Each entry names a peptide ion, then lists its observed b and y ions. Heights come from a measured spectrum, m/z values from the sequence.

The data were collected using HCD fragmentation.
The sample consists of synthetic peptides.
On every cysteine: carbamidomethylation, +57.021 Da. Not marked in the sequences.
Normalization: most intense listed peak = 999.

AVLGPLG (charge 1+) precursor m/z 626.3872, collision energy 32
m/z 171.113, intensity 170, ann b(2)
m/z 189.123, intensity 60, ann y(2)
m/z 284.197, intensity 50, ann b(3)
m/z 286.176, intensity 999, ann y(3)
m/z 341.218, intensity 70, ann b(4)
m/z 343.198, intensity 549, ann y(4)
m/z 438.271, intensity 60, ann b(5)
m/z 456.282, intensity 230, ann y(5)
m/z 551.355, intensity 40, ann b(6)
m/z 555.350, intensity 10, ann y(6)

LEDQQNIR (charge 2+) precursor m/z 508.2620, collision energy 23
m/z 175.119, intensity 90, ann y(1)
m/z 243.134, intensity 470, ann b(2)
m/z 288.203, intensity 50, ann y(2)
m/z 329.685, intensity 20, ann y(5)^2
m/z 358.161, intensity 80, ann b(3)
m/z 387.199, intensity 60, ann y(6)^2
m/z 402.246, intensity 120, ann y(3)
m/z 451.720, intensity 70, ann y(7)^2
m/z 486.219, intensity 30, ann b(4)
m/z 530.305, intensity 170, ann y(4)
m/z 614.278, intensity 20, ann b(5)
m/z 658.363, intensity 170, ann y(5)
m/z 773.390, intensity 999, ann y(6)
m/z 841.405, intensity 40, ann b(7)
m/z 902.433, intensity 220, ann y(7)

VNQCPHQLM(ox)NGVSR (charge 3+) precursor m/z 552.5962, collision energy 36
m/z 175.119, intensity 333, ann y(1)
m/z 214.119, intensity 500, ann b(2)
m/z 262.151, intensity 354, ann y(2)
m/z 342.177, intensity 312, ann b(3)
m/z 361.219, intensity 135, ann y(3)
m/z 368.663, intensity 21, ann b(6)^2
m/z 418.241, intensity 458, ann y(4)
m/z 529.264, intensity 999, ann y(9)^2
m/z 532.284, intensity 812, ann y(5)
m/z 577.790, intensity 833, ann y(10)^2
m/z 657.806, intensity 281, ann y(11)^2
m/z 679.319, intensity 437, ann y(6)
m/z 721.835, intensity 52, ann y(12)^2
m/z 736.320, intensity 52, ann b(6)
m/z 778.856, intensity 208, ann y(13)^2
m/z 792.403, intensity 583, ann y(7)
m/z 920.462, intensity 749, ann y(8)
m/z 1057.521, intensity 198, ann y(9)
m/z 1154.573, intensity 479, ann y(10)

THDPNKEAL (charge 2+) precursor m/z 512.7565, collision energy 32
m/z 132.102, intensity 150, ann y(1)
m/z 203.139, intensity 160, ann y(2)
m/z 239.114, intensity 999, ann b(2)
m/z 332.182, intensity 20, ann y(3)
m/z 347.169, intensity 30, ann b(6)^2
m/z 354.141, intensity 659, ann b(3)
m/z 411.691, intensity 200, ann b(7)^2
m/z 447.209, intensity 220, ann b(8)^2
m/z 460.277, intensity 110, ann y(4)
m/z 462.233, intensity 250, ann y(8)^2
m/z 565.237, intensity 110, ann b(5)
m/z 574.320, intensity 50, ann y(5)
m/z 671.372, intensity 529, ann y(6)
m/z 693.331, intensity 70, ann b(6)
m/z 786.399, intensity 250, ann y(7)
m/z 822.374, intensity 50, ann b(7)
m/z 893.411, intensity 40, ann b(8)

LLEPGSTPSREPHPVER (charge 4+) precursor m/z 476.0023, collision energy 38
m/z 175.119, intensity 360, ann y(1)
m/z 227.175, intensity 300, ann b(2)
m/z 250.645, intensity 160, ann y(4)^2
m/z 304.162, intensity 80, ann y(2)
m/z 319.174, intensity 50, ann y(5)^2
m/z 356.218, intensity 10, ann b(3)
m/z 367.701, intensity 80, ann y(6)^2
m/z 401.879, intensity 40, ann y(10)^3
m/z 403.230, intensity 110, ann y(3)
m/z 483.580, intensity 10, ann y(13)^3
m/z 500.283, intensity 999, ann y(4)
m/z 515.930, intensity 80, ann y(14)^3
m/z 553.789, intensity 60, ann y(9)^2
m/z 602.315, intensity 629, ann y(10)^2
m/z 637.342, intensity 80, ann y(5)
m/z 652.839, intensity 120, ann y(11)^2
m/z 696.355, intensity 220, ann y(12)^2
m/z 724.866, intensity 739, ann y(13)^2
m/z 734.394, intensity 240, ann y(6)
m/z 773.392, intensity 180, ann y(14)^2
m/z 863.437, intensity 60, ann y(7)

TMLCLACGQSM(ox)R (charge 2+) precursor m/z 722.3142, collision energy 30
m/z 175.119, intensity 180, ann y(1)
m/z 233.095, intensity 879, ann b(2)
m/z 346.180, intensity 320, ann b(3)
m/z 409.186, intensity 90, ann y(3)
m/z 506.210, intensity 110, ann b(4)
m/z 594.266, intensity 370, ann y(5)
m/z 606.270, intensity 90, ann y(10)^2
m/z 754.297, intensity 619, ann y(6)
m/z 825.334, intensity 999, ann y(7)
m/z 938.418, intensity 599, ann y(8)
m/z 1098.449, intensity 589, ann y(9)
m/z 1211.533, intensity 230, ann y(10)